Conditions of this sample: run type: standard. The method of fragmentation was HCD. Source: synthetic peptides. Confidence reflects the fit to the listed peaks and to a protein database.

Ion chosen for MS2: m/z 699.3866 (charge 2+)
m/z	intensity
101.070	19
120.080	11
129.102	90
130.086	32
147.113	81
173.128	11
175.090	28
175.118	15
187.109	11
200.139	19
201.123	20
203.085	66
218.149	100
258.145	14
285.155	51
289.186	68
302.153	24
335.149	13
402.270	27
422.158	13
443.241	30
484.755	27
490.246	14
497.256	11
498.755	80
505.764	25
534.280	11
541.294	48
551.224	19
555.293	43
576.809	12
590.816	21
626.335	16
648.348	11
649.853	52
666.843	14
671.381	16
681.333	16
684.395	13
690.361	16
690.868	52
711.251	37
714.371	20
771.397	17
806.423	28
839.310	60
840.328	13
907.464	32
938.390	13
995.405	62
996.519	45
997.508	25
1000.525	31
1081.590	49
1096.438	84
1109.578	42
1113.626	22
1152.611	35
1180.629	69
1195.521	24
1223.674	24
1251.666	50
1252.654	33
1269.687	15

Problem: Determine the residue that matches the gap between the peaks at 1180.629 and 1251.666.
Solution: Difference 71.037, in line with alanine (A) (residue mass 71.037).

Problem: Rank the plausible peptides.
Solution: VGQLC[Carbamidomethyl]RGPQLAAK (0.99)

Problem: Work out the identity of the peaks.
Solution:
147.113  y1
218.149  y2
289.186  y3
402.270  y4
684.395  y7
1000.525  y9
1113.626  y10
649.853  y12^2
285.155  b3
714.371  b6
771.397  b7
996.519  b9
498.755  b9^2
1109.578  b10
555.293  b10^2
1180.629  b11
590.816  b11^2
1251.666  b12
626.335  b12^2
130.086  y1-17
200.139  y2-18
201.123  y2-17
490.246  b9-17^2
129.102  a2
1081.590  a10
1223.674  a12
690.868  precursor-17^2
101.070  imm Q

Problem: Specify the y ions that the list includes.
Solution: y1, y2, y3, y4, y7, y9, y10 and y12.

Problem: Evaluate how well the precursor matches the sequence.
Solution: The calculated value is m/z 699.3877, and the resulting error is -1.6 ppm.

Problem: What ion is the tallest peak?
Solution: What appears at m/z 218.149 is y2, namely the last 2 residues (AK), charge 1+.

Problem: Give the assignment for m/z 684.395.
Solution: The annotation at m/z 684.395 is y7, which stands for the last 7 residues (GPQLAAK), charge 1+.